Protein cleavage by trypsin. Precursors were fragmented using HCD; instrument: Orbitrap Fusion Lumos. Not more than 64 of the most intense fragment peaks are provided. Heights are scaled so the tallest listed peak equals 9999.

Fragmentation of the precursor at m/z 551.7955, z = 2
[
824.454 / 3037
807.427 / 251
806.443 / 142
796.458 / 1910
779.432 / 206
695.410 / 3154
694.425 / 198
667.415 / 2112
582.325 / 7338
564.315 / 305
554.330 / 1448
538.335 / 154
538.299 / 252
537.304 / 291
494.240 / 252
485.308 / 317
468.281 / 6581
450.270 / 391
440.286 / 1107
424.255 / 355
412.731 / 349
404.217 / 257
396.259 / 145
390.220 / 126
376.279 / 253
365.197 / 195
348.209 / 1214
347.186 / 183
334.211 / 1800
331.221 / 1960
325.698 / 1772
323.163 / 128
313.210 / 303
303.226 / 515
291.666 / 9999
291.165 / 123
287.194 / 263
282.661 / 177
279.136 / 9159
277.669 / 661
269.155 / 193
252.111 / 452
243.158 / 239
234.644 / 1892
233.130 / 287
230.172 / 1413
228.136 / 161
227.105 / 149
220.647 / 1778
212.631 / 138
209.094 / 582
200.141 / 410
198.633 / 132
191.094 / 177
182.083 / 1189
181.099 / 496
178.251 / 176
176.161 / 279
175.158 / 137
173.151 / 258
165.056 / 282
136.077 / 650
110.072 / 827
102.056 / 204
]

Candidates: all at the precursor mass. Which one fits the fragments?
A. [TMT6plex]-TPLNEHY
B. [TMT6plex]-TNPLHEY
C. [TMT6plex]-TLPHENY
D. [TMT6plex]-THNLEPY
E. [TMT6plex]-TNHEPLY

Selected: D, [TMT6plex]-THNLEPY. Matched b and y ions per candidate: 2 for A, 2 for B, 2 for C, 9 for D and 3 for E.

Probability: 0.99
Interpreted peaks:
102.056  immonium E
110.072  immonium H
136.077  immonium Y
182.083  y1
200.141  NL-CO internal
209.094  EP-H2O internal
227.105  EP internal
228.136  NL internal
230.172  cleaved tag
252.111  HN internal
279.136  y2
303.226  a1
331.221  b1
348.209  b4++
365.197  HNL internal
404.217  b5-NH3++
412.731  b5++
440.286  a2
450.270  b2-H2O
468.281  b2
494.240  HNLE internal
554.330  a3
564.315  b3-H2O
582.325  b3
667.415  a4
695.410  b4
796.458  a5
806.443  b5-H2O
807.427  b5-NH3
824.454  b5